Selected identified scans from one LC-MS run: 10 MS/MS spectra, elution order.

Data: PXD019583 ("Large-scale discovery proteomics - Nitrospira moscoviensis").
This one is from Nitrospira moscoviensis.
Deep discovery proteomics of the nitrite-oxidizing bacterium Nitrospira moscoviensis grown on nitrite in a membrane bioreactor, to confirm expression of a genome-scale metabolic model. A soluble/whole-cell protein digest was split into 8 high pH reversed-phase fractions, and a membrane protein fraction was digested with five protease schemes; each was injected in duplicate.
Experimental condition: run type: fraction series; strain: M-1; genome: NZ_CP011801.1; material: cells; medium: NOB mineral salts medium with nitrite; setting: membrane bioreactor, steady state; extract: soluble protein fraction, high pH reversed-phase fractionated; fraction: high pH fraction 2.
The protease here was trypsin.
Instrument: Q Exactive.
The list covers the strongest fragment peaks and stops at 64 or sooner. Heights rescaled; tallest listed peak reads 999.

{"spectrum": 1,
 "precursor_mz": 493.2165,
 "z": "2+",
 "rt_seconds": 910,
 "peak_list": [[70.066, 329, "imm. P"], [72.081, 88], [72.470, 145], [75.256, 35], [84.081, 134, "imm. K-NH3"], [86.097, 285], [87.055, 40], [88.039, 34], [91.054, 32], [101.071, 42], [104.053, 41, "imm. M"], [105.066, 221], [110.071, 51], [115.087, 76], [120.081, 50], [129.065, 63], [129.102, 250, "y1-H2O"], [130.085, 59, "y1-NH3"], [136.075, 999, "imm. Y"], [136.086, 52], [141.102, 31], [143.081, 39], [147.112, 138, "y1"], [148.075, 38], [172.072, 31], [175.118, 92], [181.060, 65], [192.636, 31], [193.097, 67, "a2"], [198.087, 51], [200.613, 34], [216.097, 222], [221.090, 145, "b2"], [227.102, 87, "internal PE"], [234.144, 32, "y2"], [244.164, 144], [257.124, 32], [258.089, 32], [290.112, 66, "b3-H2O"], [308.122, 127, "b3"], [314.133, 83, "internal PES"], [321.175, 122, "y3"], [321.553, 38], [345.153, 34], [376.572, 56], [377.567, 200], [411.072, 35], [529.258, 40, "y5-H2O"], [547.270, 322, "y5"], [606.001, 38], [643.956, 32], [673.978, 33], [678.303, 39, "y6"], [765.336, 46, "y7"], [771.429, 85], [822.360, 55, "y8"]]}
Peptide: YGSMPESSK
Confidence in the match: secure
Mods: none; Elemental formula: C41H64N10O16S; Calculated mass: 984.4222 Da; Intensity explained: 55%; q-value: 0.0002; Measured neutral mass: 984.418 Da

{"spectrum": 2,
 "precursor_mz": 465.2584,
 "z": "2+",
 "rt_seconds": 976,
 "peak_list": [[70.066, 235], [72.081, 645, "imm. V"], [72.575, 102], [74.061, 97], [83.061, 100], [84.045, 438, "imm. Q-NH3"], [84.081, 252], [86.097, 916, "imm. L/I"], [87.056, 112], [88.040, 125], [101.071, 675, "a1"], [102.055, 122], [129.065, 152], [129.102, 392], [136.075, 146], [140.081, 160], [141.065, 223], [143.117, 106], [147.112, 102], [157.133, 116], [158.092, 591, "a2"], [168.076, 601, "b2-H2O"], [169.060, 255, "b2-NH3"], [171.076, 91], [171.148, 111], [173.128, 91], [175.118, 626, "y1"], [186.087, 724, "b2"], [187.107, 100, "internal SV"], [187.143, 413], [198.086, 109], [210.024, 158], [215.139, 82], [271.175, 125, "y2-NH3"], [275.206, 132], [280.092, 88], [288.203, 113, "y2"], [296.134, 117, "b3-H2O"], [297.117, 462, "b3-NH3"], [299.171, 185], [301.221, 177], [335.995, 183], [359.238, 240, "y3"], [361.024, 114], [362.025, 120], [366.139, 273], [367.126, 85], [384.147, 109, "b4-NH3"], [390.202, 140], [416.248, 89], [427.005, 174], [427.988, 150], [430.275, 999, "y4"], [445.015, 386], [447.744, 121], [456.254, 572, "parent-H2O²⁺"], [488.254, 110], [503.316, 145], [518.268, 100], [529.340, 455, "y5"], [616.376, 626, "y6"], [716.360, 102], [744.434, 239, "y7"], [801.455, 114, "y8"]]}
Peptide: QGQSVAALR
Confidence in the match: secure
Mods: none; Elemental formula: C38H68N14O13; Calculated mass: 928.5090 Da; Intensity explained: 60%; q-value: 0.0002; Measured neutral mass: 928.502 Da

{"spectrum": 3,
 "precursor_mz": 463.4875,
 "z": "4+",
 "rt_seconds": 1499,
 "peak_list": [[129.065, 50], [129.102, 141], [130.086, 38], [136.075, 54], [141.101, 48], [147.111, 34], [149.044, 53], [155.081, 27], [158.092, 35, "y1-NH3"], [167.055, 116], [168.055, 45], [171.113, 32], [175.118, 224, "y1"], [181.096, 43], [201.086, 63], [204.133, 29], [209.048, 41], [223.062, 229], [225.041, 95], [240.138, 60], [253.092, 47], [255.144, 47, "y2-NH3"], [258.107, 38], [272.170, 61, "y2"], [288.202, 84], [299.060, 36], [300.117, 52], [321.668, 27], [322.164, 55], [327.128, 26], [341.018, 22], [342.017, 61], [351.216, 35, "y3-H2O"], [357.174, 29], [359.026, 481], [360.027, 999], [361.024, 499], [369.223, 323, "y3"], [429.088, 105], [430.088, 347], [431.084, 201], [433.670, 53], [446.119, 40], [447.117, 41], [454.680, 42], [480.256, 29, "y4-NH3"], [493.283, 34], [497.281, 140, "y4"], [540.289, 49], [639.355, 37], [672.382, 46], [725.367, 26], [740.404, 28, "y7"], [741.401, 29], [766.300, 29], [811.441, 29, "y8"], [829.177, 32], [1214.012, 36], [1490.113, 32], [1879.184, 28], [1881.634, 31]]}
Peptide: GKQEPTQAAEAGSVQPPR
Confidence in the match: probable
Mods: none; Elemental formula: C77H127N25O28; Calculated mass: 1849.9282 Da; Intensity explained: 16%; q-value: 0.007; Measured neutral mass: 1849.921 Da

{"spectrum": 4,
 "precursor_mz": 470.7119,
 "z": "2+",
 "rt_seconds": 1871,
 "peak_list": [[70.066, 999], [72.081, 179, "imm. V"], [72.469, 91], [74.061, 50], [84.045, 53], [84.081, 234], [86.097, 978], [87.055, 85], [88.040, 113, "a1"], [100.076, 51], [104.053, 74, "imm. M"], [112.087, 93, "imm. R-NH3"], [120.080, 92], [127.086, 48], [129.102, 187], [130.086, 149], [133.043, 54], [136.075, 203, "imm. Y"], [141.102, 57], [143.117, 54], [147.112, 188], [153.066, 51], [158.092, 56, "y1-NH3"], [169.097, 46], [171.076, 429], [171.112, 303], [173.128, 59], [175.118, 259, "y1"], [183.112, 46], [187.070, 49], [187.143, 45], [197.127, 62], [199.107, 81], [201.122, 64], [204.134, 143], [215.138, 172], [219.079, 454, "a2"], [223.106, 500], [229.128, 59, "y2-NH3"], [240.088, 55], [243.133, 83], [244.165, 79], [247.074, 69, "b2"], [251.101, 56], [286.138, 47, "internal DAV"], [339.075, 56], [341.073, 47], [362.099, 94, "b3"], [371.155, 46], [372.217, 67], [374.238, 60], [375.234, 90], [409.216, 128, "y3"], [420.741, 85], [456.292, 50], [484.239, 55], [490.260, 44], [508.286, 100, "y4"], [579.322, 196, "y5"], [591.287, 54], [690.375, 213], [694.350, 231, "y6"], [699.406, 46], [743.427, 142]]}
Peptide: DMDAVYAR
Confidence in the match: secure
Mods: none; Elemental formula: C39H61N11O14S; Calculated mass: 939.4120 Da; Intensity explained: 26%; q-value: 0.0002; Measured neutral mass: 939.409 Da

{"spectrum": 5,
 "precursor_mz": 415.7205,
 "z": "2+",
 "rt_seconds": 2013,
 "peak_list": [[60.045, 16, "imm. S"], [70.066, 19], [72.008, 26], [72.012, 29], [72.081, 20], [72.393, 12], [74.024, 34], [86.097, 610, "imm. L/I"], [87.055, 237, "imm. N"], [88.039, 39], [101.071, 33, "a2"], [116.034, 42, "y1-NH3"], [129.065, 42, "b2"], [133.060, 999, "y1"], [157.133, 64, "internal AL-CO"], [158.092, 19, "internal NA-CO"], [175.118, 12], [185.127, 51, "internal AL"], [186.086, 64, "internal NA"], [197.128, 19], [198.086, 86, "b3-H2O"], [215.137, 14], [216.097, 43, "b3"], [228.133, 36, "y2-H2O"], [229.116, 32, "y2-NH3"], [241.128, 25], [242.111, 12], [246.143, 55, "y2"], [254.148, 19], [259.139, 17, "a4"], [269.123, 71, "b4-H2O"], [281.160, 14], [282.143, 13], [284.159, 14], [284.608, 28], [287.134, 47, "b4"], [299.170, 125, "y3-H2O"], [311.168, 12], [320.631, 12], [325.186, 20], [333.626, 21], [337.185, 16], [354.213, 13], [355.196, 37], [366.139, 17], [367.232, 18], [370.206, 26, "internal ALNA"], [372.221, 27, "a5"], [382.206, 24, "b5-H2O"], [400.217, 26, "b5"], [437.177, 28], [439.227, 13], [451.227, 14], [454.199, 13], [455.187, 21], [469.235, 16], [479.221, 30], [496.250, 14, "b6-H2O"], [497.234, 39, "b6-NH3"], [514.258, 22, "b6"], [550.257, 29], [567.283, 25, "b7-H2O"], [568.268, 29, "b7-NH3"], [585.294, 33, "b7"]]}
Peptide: AGSALNALN
Confidence in the match: secure
Mods: none; Elemental formula: C34H59N11O13; Calculated mass: 829.4294 Da; Intensity explained: 81%; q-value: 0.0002; Measured neutral mass: 829.426 Da

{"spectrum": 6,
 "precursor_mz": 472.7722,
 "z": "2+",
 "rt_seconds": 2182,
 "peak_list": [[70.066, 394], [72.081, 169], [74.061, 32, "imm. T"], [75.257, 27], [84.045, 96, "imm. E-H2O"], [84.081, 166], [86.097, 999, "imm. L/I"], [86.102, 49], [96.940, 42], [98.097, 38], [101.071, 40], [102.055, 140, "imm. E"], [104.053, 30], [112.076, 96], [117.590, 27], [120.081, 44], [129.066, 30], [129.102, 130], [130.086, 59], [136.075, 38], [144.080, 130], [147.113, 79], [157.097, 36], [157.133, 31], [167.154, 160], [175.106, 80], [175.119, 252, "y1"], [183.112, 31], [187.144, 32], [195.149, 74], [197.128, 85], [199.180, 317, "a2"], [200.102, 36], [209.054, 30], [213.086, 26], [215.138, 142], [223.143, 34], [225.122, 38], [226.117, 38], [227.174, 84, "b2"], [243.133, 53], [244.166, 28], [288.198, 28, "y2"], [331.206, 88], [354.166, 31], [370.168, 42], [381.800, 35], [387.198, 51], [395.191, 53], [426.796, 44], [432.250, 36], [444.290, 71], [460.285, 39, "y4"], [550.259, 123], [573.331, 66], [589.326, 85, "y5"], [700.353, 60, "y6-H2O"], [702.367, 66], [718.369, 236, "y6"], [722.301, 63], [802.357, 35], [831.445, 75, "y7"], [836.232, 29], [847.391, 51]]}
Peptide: LLEETALR
Confidence in the match: secure
Mods: none; Elemental formula: C41H73N11O14; Calculated mass: 943.5338 Da; Intensity explained: 42%; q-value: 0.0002; Measured neutral mass: 943.530 Da

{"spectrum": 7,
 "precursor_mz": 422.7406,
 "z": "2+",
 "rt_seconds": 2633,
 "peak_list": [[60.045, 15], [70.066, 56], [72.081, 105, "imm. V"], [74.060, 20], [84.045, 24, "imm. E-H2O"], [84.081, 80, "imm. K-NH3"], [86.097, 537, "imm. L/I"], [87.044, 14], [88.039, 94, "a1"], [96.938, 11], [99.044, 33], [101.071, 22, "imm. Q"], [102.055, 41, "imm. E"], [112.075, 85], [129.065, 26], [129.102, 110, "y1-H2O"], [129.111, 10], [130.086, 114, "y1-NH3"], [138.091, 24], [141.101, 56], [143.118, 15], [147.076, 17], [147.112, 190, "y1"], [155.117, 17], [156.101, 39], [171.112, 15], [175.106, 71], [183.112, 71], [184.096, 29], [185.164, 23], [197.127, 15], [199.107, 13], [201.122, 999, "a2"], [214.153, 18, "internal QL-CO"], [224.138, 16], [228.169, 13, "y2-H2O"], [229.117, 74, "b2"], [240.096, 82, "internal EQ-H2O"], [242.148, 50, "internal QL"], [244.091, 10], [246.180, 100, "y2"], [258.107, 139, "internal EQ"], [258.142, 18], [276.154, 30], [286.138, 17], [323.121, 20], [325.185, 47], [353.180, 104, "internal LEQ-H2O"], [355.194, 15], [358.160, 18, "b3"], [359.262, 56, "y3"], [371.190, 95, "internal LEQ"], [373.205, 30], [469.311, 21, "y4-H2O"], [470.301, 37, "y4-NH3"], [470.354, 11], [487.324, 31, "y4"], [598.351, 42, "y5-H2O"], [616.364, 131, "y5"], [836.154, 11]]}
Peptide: DLEQLVK
Confidence in the match: secure
Mods: none; Elemental formula: C37H65N9O13; Calculated mass: 843.4702 Da; Intensity explained: 79%; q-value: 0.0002; Measured neutral mass: 843.467 Da

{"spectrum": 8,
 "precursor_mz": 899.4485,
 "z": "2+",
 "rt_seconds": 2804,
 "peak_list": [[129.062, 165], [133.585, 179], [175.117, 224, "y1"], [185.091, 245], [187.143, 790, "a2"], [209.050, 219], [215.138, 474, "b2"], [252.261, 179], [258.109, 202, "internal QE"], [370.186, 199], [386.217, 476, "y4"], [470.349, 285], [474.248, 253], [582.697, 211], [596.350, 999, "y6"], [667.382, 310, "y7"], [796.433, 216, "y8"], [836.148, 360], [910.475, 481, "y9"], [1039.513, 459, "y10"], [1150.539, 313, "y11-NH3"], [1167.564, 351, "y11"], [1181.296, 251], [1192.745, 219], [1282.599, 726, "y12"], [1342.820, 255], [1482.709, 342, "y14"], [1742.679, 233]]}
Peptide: TLTTVDQENEAPLGPGR
Confidence in the match: secure
Mods: none; Elemental formula: C75H124N22O29; Calculated mass: 1796.8905 Da; Intensity explained: 66%; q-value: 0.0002; Measured neutral mass: 1796.882 Da

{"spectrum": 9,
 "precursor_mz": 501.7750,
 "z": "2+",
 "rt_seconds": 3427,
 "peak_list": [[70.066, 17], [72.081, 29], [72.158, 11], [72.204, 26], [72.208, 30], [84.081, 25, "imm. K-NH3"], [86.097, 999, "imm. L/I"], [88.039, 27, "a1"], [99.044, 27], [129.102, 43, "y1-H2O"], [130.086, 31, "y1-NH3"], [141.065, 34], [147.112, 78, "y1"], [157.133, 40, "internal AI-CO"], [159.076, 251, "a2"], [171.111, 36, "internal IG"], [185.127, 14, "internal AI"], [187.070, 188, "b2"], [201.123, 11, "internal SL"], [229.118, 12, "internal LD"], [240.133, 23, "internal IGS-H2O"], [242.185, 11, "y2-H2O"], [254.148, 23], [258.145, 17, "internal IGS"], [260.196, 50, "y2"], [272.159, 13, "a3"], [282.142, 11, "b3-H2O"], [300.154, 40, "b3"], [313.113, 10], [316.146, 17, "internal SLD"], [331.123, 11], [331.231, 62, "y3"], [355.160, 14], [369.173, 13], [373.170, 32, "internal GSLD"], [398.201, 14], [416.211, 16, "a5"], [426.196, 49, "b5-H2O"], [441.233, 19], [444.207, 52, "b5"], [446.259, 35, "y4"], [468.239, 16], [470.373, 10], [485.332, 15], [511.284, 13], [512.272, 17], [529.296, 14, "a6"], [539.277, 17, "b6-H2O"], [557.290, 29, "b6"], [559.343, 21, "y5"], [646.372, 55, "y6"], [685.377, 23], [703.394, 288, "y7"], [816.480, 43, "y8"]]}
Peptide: DAIGSLDALK
Confidence in the match: secure
Mods: none; Elemental formula: C43H75N11O16; Calculated mass: 1001.5393 Da; Intensity explained: 88%; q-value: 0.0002; Measured neutral mass: 1001.535 Da

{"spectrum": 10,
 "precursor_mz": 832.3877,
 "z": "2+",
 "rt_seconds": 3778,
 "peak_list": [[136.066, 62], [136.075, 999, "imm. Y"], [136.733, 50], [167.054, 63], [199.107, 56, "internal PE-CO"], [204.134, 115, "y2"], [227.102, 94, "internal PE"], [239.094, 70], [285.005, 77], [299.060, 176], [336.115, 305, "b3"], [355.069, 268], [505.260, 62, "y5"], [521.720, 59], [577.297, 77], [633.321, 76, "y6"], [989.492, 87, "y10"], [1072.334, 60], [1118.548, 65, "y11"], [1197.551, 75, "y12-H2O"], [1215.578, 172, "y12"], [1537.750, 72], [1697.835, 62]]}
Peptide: DGYLPEGLDAQTAEGK
Confidence in the match: probable
Mods: none; Elemental formula: C71H110N18O28; Calculated mass: 1662.7737 Da; Intensity explained: 66%; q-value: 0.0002; Measured neutral mass: 1662.761 Da